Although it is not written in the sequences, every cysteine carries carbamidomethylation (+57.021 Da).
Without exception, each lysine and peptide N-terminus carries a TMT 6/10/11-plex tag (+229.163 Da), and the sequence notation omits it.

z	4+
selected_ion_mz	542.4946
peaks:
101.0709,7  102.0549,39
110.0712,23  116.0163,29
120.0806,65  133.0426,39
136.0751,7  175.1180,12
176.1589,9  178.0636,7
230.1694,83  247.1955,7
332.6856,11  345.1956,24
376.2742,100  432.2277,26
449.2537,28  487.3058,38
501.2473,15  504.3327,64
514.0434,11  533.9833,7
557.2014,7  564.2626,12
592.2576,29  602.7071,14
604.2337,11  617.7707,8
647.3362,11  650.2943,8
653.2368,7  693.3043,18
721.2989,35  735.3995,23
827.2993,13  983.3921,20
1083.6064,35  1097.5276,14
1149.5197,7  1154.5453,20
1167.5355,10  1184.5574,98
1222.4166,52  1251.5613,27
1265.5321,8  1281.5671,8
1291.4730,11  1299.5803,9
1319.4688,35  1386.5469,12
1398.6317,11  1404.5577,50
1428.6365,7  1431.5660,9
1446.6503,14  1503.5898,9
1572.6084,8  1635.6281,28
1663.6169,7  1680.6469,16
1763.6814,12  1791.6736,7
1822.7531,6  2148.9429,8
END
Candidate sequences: not identified

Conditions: The sample was prepared from Nematostella vectensis. The sample: material: decellularized mesoglea (extracellular matrix). Proteins were subjected to digestion with trypsin. Measurements were performed with Q Exactive as the instrument.